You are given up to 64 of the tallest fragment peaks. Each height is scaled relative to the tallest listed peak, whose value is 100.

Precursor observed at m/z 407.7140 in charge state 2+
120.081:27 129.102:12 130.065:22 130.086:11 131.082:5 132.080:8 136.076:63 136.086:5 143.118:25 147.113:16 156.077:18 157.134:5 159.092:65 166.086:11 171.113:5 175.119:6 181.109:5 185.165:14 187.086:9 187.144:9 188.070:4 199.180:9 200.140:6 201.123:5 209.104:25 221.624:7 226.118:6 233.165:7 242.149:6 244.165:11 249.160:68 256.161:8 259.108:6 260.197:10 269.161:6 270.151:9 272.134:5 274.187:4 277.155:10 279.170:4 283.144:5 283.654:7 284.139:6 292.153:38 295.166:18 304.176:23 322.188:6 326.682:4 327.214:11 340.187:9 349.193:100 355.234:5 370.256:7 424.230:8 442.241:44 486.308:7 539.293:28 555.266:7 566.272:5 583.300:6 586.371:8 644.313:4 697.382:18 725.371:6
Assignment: GLRDPWA
Estimated confidence: 0.90
Formula: C37H55N11O10
Theoretical neutral mass: 813.4133 Da
Matched intensity: 25%
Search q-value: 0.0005
Protein match: NADH dehydrogenase [ubiquinone] 1 beta subcomplex subunit 3 (Ndufb3, Q9CQZ6)
Neutral mass: 813.413 Da
Fragment annotation: [(644.313, "y5"), (171.113, "b2 +GL"), (327.214, "b3 +R"), (442.241, "b4 +D"), (221.624, "b4++"), (539.293, "b5 +P"), (270.151, "b5++"), (725.371, "b6 +W"), (424.230, "b4-H2O"), (143.118, "a2"), (697.382, "a6"), (555.266, "internal-RDPW"), (159.092, "imm. W")]

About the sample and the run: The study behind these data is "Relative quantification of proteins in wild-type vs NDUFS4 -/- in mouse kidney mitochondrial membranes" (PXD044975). Biological source: Mus musculus. The sample: material: kidney mitochondrial membranes; genotype: Ndufs4 knockout (-/-); health: Leigh syndrome model; time: age 4-5 weeks. Enzyme: trypsin. Instrument: Q Exactive HF, HCD.